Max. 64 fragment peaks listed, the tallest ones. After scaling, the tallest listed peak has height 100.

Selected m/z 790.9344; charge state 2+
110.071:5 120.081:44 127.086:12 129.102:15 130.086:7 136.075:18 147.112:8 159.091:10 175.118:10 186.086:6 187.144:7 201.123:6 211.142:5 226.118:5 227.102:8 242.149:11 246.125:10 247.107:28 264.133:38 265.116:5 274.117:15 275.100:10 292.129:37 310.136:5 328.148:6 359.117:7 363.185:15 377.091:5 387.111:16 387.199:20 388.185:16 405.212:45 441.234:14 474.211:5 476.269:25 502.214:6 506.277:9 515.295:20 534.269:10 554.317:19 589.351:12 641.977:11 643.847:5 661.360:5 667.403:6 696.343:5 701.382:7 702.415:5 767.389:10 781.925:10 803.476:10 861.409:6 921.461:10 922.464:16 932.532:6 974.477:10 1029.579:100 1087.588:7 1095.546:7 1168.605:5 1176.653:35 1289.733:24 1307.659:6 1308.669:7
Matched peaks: 147.112 is y1, 363.185 is y3, 476.269 is y4, 589.351 is y5, 803.476 is y7, 932.532 is y8, 1029.579 is y9, 515.295 is y9++, 1176.653 is y10, 1289.733 is y11, 292.129 is b2, 405.212 is b3, 129.102 is y1-H2O, 130.086 is y1-NH3, 274.117 is b2-H2O, 275.100 is b2-NH3, 387.199 is b3-H2O, 388.185 is b3-NH3, 534.269 is b4-H2O, 861.409 is b7-H2O, 1087.588 is b9-H2O, 264.133 is a2, 781.925 is parent-H2O++, 201.123 is internal-IS, 227.102 is internal-PE, 310.136 is internal-PET-H2O, 328.148 is internal-PET, 441.234 is internal-PETL, 554.317 is internal-PETLI, 667.403 is internal-PETLII, 120.081 is imm F, 136.075 is imm Y
Assignment: QYLFPETLIISEK [99%]
Mods: none; Formula: C75H117N15O22; Calculated mass: 1579.8498 Da; Share of listed intensity explained: 70%; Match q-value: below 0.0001; Protein: Alpha-1,6-mannosyl-glycoprotein 2-beta-N-acetylglucosaminyltransferase (MGAT2, A0A8C0RW58); Location: 404-416; Species: Canis lupus; Observed mass: 1579.854 Da; Residues the ladder does not order: Q1-Y2, T7-L8, S11-E12

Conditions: Derived from Canis lupus lupus. Sample details: material: periodontal ligament stem cells. Digestion: trypsin. The instrument used was Q Exactive.